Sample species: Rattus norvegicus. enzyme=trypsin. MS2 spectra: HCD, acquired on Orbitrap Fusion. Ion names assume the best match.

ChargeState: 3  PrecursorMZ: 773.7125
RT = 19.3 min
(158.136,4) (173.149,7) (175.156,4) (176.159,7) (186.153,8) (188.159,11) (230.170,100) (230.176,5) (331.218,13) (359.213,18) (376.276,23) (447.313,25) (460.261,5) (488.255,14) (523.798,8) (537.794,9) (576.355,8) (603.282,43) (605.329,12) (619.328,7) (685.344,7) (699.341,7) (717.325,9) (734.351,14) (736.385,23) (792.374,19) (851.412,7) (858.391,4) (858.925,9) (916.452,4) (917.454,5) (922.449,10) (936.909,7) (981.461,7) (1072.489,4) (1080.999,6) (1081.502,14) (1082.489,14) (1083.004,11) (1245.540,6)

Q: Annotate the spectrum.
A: 230.170 [cleaved tag] | 331.218 [a1] | 359.213 [b1] | 376.276 [y1] | 447.313 [y2] | 460.261 [a2] | 488.255 [b2] | 537.794 [b5++] | 576.355 [y3] | 603.282 [b3] | 619.328 [b6++] | 699.341 [b7++] | 717.325 [b4] | 736.385 [y4] | 792.374 [b9++] | 851.412 [y5] | 858.925 [y10++] | 922.449 [y6] | 936.909 [b11++] | 1082.489 [y7] | 1245.540 [y8]

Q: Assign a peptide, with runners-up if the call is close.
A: [TMT6plex]-EEDNK[TMT6plex]YC[Carbamidomethyl]ADC[Carbamidomethyl]EAK[TMT6plex]
Confidence: firm
Other candidates: none close

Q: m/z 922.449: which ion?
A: Assignment for m/z 922.449: y6, i.e. the last 6 residues (ADCEAK), charge 1+.

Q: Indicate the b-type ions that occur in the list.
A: b1, b2, b3, b4, b5, b6, b7, b9 and b11.

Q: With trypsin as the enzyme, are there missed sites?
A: The count is 1, after K5.